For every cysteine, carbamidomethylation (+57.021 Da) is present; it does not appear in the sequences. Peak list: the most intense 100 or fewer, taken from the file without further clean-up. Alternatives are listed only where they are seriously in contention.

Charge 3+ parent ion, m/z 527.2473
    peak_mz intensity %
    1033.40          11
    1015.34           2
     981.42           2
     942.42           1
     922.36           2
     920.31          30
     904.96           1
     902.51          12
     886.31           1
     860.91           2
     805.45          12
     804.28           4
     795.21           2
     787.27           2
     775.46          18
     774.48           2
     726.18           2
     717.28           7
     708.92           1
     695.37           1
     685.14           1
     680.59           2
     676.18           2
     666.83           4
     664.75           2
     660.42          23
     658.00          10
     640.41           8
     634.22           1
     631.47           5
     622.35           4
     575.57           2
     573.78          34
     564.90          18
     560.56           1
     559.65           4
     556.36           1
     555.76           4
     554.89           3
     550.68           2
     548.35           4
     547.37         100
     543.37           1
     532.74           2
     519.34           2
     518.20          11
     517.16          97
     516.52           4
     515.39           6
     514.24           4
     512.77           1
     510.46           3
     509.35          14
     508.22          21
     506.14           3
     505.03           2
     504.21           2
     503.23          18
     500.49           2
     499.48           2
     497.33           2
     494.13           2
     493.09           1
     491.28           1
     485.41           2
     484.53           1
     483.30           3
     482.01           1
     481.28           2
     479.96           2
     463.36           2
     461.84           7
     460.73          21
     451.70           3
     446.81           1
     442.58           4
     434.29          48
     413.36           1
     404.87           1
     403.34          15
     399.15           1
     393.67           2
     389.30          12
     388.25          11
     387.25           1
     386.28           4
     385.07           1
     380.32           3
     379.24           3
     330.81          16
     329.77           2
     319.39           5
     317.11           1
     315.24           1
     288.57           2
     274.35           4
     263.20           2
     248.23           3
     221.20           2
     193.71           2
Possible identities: {"EHEFDFDILDATK": "99%"}
Modifications: none | Calculated mass: 1578.7202 Da | Error: -0.1 ppm | Bond coverage: 6 of 12 | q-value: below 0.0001
Identified fragments:
248.23: y2
330.81: y6^2+
388.25: y7^2+
403.34: b6^2+
434.29: y4
460.73: b7^2+
508.22: b8-H2O^2+
517.16: b8^2+
547.37: y5
548.35: y5 13C
564.90: b9-H2O^2+
573.78: b9^2+
631.47: b10^2+
660.42: y6
666.83: b11^2+
775.46: y7
805.45: b6
920.31: b7
1033.40: b8

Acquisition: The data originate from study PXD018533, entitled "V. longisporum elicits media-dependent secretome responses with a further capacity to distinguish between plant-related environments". The sample was sourced from Verticillium longisporum. Sample conditions: strain: Vl43; material: culture supernatant (exoproteome); medium: simulated xylem medium; time: 4 days in test medium after 4 days pre-culture. The peptides result from digestion with trypsin. Recorded with CID fragmentation (instrument: LTQ Orbitrap Velos). Fragment tolerance: 0.5 m/z.